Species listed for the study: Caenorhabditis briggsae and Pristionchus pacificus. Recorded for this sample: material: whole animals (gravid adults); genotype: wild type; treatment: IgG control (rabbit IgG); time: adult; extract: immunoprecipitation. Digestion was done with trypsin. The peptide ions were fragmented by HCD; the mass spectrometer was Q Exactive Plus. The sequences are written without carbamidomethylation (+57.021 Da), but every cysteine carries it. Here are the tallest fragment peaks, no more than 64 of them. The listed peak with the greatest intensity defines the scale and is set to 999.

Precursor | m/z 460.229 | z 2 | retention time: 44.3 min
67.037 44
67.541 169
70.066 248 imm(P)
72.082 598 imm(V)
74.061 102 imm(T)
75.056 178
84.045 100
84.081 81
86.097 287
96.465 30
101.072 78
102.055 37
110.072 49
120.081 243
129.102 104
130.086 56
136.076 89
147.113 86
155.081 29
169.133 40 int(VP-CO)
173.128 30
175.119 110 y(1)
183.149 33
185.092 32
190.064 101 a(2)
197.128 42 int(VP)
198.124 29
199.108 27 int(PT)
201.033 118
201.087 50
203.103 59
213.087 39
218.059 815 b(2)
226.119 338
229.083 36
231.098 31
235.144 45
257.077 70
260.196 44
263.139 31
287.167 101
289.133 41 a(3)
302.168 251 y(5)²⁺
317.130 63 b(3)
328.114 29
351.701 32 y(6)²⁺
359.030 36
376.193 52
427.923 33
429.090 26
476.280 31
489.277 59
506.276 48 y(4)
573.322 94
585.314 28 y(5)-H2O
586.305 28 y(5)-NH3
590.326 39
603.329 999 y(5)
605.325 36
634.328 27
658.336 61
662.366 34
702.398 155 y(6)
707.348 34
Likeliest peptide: GCVPTVMR, 95%
Modifications: only the fixed ones
Elemental formula: C37H66N12O11S2
Calculated monoisotopic mass: 918.4415 Da
Share of listed intensity explained: 53%
Bond coverage: 4 of 7
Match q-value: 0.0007
Protein: Mitochondrial 2-oxoglutarate/malate carrier protein (WBGene00090651, A0A2A6BUV7)
Neutral mass: 918.443 Da
Order not fixed by the main ion series: G1-C2, T5-M7